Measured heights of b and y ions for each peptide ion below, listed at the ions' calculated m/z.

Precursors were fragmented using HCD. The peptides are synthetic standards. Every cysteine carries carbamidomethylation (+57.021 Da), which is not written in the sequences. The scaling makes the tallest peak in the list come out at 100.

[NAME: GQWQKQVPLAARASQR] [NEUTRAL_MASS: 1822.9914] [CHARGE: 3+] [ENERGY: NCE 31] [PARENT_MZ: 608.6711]
175.119=11 y1,
186.087=39 b2,
303.178=1 y2,
344.696=1 y6++,
372.167=15 b3,
378.693=1 b6++,
380.215=2 y7++,
390.210=2 y3,
436.757=1 y8++,
461.247=3 y4,
485.283=39 y9++,
500.225=5 b4,
534.817=28 y10++,
598.847=100 y11++,
604.333=2 b11++,
628.320=1 b5,
662.894=95 y12++,
682.383=1 b12++,
726.923=53 y13++,
756.379=3 b6,
819.963=45 y14++,
825.447=2 b15++,
855.447=4 b7,
969.559=1 y9

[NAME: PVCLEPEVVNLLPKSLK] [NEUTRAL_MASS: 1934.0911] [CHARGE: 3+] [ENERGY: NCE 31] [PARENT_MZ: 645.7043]
147.113=27 y1,
197.128=30 b2,
260.197=17 y2,
347.229=6 y3,
357.159=27 b3,
456.797=16 y8++,
470.243=12 b4,
506.332=16 y9++,
555.866=6 y10++,
572.377=100 y5,
599.286=67 b5,
668.914=58 y12++,
685.461=56 y6,
733.435=16 y13++,
789.977=8 y14++,
798.545=23 y7,
825.381=65 b7,
869.992=53 y15++,
912.588=69 y8,
919.526=10 y16++,
924.450=66 b8,
1011.656=29 y9,
1023.518=12 b9,
1137.561=19 b10,
1336.820=28 y12

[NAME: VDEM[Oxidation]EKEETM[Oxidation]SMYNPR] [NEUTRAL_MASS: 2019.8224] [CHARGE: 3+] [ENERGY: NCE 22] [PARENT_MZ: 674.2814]
175.119=9 y1,
215.103=32 b2,
272.172=30 y2,
386.215=14 y3,
457.697=32 y7++,
508.220=29 y8++,
549.278=100 y4,
554.229=12 b9++,
627.747=44 b10++,
671.263=42 b11++,
680.318=41 y5,
701.310=16 y11++,
736.783=28 b12++,
765.832=29 y12++,
767.350=88 y6,
839.349=40 y13++,
903.871=59 y14++,
914.386=31 y7,
961.384=67 y15++,
1006.403=11 b8,
1107.451=13 b9

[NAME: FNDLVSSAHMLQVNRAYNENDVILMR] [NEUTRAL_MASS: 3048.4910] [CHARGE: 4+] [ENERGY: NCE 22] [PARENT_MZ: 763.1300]
175.119=4 y1,
262.119=71 b2,
266.667=2 y4++,
306.159=5 y2,
316.202=3 y5++,
377.146=68 b3,
419.243=14 y3,
430.737=2 y7++,
486.233=4 b9++,
490.230=29 b4,
532.328=33 y4,
551.753=2 b10++,
589.298=17 b5,
595.302=2 b16+++,
608.295=2 b11++,
631.396=10 y5,
633.811=1 y10++,
649.656=1 b17+++,
650.007=2 y16+++,
672.324=3 b12++,
687.671=1 b18+++,
721.858=1 b13++,
730.685=3 b19+++,
739.374=8 y18+++,
746.423=6 y6,
768.699=2 b20+++,
792.063=11 y20+++,
804.402=4 y13++,
807.041=9 b21+++,
821.074=100 y21+++,
834.399=3 b8,
840.064=4 b22+++,
853.936=6 y14++,
854.097=97 y22+++,
860.466=4 y7,
877.759=2 b23+++,
891.792=29 y23+++,
892.449=45 b16++,
917.965=10 y15++,
930.134=90 y24+++,
968.148=22 y25+++,
974.507=10 y16++,
989.508=2 y8,
1031.002=2 b18++,
1040.027=4 y17++,
1108.557=2 y18++,
1210.058=6 b21++,
1231.107=3 y21++,
1259.593=2 b22++

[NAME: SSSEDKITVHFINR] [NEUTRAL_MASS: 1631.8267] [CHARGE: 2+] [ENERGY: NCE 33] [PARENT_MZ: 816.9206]
175.071=7 b2,
175.119=13 y1,
262.103=3 b3,
289.162=11 y2,
391.146=5 b4,
402.246=12 y3,
443.748=3 y7++,
500.290=2 y8++,
506.173=14 b5,
542.767=2 b10++,
549.314=25 y4,
564.338=21 y9++,
621.851=10 y10++,
634.268=8 b6,
686.373=59 y11++,
686.373=59 y5,
729.889=11 y12++,
747.352=23 b7,
773.405=6 y13++,
785.442=24 y6,
848.400=5 b8,
886.489=100 y7,
947.468=4 b9,
999.573=54 y8,
1084.527=5 b10,
1127.668=12 y9,
1231.595=3 b11,
1242.695=12 y10,
1344.679=1 b12,
1371.738=3 y11,
1458.770=3 y12

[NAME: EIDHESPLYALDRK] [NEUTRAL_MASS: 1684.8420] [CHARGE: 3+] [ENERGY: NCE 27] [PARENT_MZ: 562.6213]
147.113=27 y1,
243.134=12 b2,
266.166=5 y4++,
301.685=22 y5++,
303.214=27 y2,
356.151=10 b6++,
383.216=60 y6++,
404.677=26 b7++,
418.241=32 y3,
461.219=10 b8++,
488.285=11 y8++,
531.325=64 y4,
531.801=8 y9++,
542.751=19 b9++,
578.269=17 b10++,
602.362=100 y5,
664.852=17 y11++,
711.294=30 b6,
722.365=42 y12++,
765.425=83 y6,
770.376=13 b13++,
921.431=59 b8

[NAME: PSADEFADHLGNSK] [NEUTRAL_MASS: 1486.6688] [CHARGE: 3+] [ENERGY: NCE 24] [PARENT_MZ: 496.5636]
147.113=4 y1,
185.092=17 b2,
234.145=4 y2,
256.129=2 b3,
328.180=15 y6++,
348.188=1 y3,
371.156=8 b4,
385.693=5 y7++,
405.209=17 y4,
421.212=4 y8++,
485.699=17 b9++,
494.746=16 y9++,
500.199=8 b5,
518.293=16 y5,
542.241=6 b10++,
559.267=13 y10++,
570.751=1 b11++,
616.781=18 y11++,
627.773=3 b12++,
647.267=3 b6,
652.299=48 y12++,
655.352=7 y6,
671.289=4 b13++,
695.815=100 y13++,
718.304=1 b7,
770.379=7 y7,
833.331=6 b8,
841.416=6 y8,
988.485=3 y9

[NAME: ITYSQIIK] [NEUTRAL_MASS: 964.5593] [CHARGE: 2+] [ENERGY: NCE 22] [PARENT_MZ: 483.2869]
147.113=6 y1,
215.139=47 b2,
260.197=2 y2,
373.281=1 y3,
376.221=5 y6++,
378.202=1 b3,
426.745=4 y7++,
501.340=2 y4,
588.372=14 y5,
593.293=1 b5,
706.377=2 b6,
751.435=100 y6,
819.461=1 b7,
852.483=51 y7

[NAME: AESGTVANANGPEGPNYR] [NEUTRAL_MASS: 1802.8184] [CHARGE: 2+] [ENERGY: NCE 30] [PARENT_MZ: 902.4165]
175.119=21 y1,
201.087=18 b2,
288.119=7 b3,
338.182=10 y2,
446.188=9 b5,
545.257=9 b6,
549.278=19 y4,
606.299=52 y5,
616.294=9 b7,
801.374=12 b9,
832.395=33 y7,
889.416=73 y8,
1003.459=71 y9,
1074.496=42 y10,
1188.539=68 y11,
1259.576=100 y12,
1358.645=25 y13

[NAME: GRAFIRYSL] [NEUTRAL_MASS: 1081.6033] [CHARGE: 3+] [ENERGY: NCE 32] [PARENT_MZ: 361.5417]
132.102=37 y1,
214.130=14 b2,
219.134=7 y2,
285.167=29 b3,
351.214=100 b6++,
432.235=42 b4,
432.746=12 b7++,
476.262=14 b8++,
538.298=24 y4,
545.319=21 b5,
651.382=8 y5

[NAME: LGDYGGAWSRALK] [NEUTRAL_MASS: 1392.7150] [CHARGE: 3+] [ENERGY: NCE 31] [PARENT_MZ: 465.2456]
147.113=25 y1,
171.113=22 b2,
260.197=8 y2,
286.140=15 b3,
331.234=2 y3,
380.727=6 y6++,
444.756=10 y8++,
473.267=47 y9++,
487.335=4 y4,
554.799=63 y10++,
574.367=21 y5,
612.312=34 y11++,
640.823=100 y12++,
760.446=28 y6,
831.484=10 y7,
888.505=16 y8,
945.526=29 y9,
1108.590=2 y10,
1134.533=5 b11

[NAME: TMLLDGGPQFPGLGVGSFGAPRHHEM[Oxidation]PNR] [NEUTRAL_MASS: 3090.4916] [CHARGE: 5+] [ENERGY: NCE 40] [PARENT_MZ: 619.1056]
175.119=46 y1,
233.095=100 b2,
346.180=47 b3,
386.215=24 y3,
397.193=3 y9+++,
400.179=11 y6++,
459.264=4 b4,
488.902=4 y12+++,
517.913=4 y13+++,
533.250=14 y4,
536.920=7 y14+++,
574.291=9 b5,
595.286=25 y9++,
626.644=3 y17+++,
630.804=7 y10++,
631.312=8 b6,
659.315=33 y11++,
662.293=8 y5,
678.003=8 y19+++,
688.333=18 b7,
732.849=15 y12++,
776.365=14 y13++,
785.386=7 b8,
799.352=4 y6,
804.876=63 y14++,
854.410=13 y15++,
882.921=34 y16++,
913.445=8 b9,
939.463=7 y17++,
967.974=12 y18++,
1016.500=4 y19++